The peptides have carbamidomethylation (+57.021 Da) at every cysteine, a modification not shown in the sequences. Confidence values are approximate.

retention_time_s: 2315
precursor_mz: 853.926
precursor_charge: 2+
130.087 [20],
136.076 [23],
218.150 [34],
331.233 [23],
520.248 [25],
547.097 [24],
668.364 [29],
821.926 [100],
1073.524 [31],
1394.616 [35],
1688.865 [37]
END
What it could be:
1) KALSSM(ox)GANYSSYLAK (fairly high)
Molecular formula: C74H119N19O25S
Calculated monoisotopic mass: 1705.8345 Da
Share of listed intensity explained: 84%
Cleavages seen: 5 of 15
Protein's organism: Mus musculus
Neutral mass: 1705.837 Da
Assigned peaks: 130.087: y1-NH3; 136.076: imm. Y; 218.150: y2; 331.233: y3; 520.248: b10++; 668.364: y6; 821.926: prec-CH4SO++; 1073.524: y10; 1394.616: y13

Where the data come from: Origin (species): Mus musculus. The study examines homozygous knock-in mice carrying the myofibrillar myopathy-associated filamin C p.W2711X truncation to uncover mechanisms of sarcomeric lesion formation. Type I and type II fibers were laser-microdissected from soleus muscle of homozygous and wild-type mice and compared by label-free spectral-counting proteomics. Conditions of this sample: material: soleus muscle fiber sarcoplasm, laser-microdissected; extract: tryptic digest. The digesting enzyme was trypsin. The instrument in this experiment was Q Exactive.